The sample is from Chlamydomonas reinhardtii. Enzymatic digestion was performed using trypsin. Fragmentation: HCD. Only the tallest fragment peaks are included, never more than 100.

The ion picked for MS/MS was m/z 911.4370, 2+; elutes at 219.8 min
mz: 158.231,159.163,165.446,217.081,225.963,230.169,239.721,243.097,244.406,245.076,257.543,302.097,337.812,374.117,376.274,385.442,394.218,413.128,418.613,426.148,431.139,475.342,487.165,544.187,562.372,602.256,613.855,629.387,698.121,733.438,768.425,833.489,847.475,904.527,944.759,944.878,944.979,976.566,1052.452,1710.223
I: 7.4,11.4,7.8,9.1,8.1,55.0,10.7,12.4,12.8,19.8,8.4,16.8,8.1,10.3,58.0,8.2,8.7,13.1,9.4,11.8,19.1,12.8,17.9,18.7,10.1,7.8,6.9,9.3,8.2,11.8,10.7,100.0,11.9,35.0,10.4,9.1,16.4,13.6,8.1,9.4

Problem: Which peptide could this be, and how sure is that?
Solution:
* [Acetyl]-AEDEGMTAAAPSSSVK[TMT6plex] (0.99)

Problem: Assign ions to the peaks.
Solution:
m/z 217.08: int ED-CO
m/z 230.17: whole tag
m/z 243.10: b2
m/z 245.08: int ED
m/z 302.10: int DEG
m/z 374.12: int EDE
m/z 376.27: y1
m/z 431.14: int EDEG
m/z 475.34: y2
m/z 487.17: b4
m/z 544.19: b5
m/z 562.37: y3
m/z 833.49: y6
m/z 904.53: y7